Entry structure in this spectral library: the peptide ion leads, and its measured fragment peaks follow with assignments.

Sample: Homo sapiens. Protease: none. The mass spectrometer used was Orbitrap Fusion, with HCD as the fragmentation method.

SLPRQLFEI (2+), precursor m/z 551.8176
[84.044,16] (imm. E-H2O)
[86.096,100] (imm. L/I)
[102.055,21] (imm. E)
[120.081,90] (imm. F)
[130.050,4]
[132.102,59] (y1)
[136.076,11]
[173.128,39] (a2)
[189.087,9]
[197.128,14]
[199.071,8]
[201.123,12] (b2)
[217.082,15]
[233.150,4]
[233.165,29] (int. LF-CO)
[243.134,32] (y2-H2O)
[254.161,5] (int. PR)
[261.144,8] (y2)
[261.160,9] (int. LF)
[277.118,4] (int. FE)
[348.176,8]
[365.193,4]
[386.211,4]
[412.103,4]
[421.640,5]
[451.758,20] (y7 2+)
[454.278,4] (b4)
[472.165,4]
[477.157,9]
[485.663,5]
[486.162,21]
[486.269,14] (b8 2+)
[495.304,5] (int. LPRQ)
[496.124,3]
[497.119,16]
[509.115,4]
[515.130,9]
[527.134,6]
[542.206,5]
[542.704,22]
[564.117,4]
[614.377,4]
[626.163,9]
[638.162,5]
[642.371,5] (int. PRQLF)
[656.175,8]
[667.424,5] (a6)
[695.419,10] (b6)
[707.220,4]
[754.243,6]
[755.241,15]
[771.414,13] (int. PRQLFE)
[814.492,7] (a7)
[823.262,4]
[824.261,13]
[842.265,10]
[842.487,19] (b7)
[902.508,39] (y7)
[941.306,3]
[943.534,5] (a8)
[953.307,6]
[970.317,9]
[971.316,26]
[971.529,19] (b8)
Confidence: 99%

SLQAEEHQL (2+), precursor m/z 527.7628
[84.044,21] (imm. E-H2O)
[84.081,12]
[86.096,46] (imm. L/I)
[87.055,7]
[101.071,34] (imm. Q)
[102.055,5] (imm. E)
[110.071,36] (imm. H)
[112.087,4]
[120.081,6]
[128.107,3]
[129.102,13]
[132.102,4] (y1)
[136.076,6]
[155.081,6]
[155.093,4]
[157.134,3]
[166.086,5]
[173.128,100] (a2)
[173.483,12]
[187.144,3]
[201.123,28] (b2)
[221.103,3]
[242.150,7] (y2-H2O)
[249.098,9] (int. EH-H2O)
[266.125,7] (int. HQ)
[267.109,6] (int. EH)
[309.174,3]
[329.182,13] (b3)
[353.151,4]
[362.183,7]
[378.141,4]
[395.168,4] (int. EHQ)
[397.220,10] (y3)
[400.220,6] (b4)
[418.699,12] (y7-H2O 2+)
[419.195,5] (y7-NH3 2+)
[427.704,35] (y7 2+)
[439.194,4]
[467.188,7] (int. AEEH)
[470.754,3]
[484.248,3] (y8 2+)
[499.281,11]
[504.253,3]
[508.252,3] (y4-H2O)
[509.232,3] (y4-NH3)
[518.753,9] (p-H2O 2+)
[519.251,17] (p-NH3 2+)
[520.289,14]
[549.489,3]
[550.227,5]
[577.239,5]
[578.220,5]
[595.248,9]
[655.304,12] (y5)
[706.280,7]
[723.305,3]
[726.342,40] (y6)
[810.342,3]
[836.390,6] (y7-H2O)
[837.375,16] (y7-NH3)
[852.343,4]
[853.341,13]
[854.401,26] (y7)
[935.447,4]
Confidence: 99%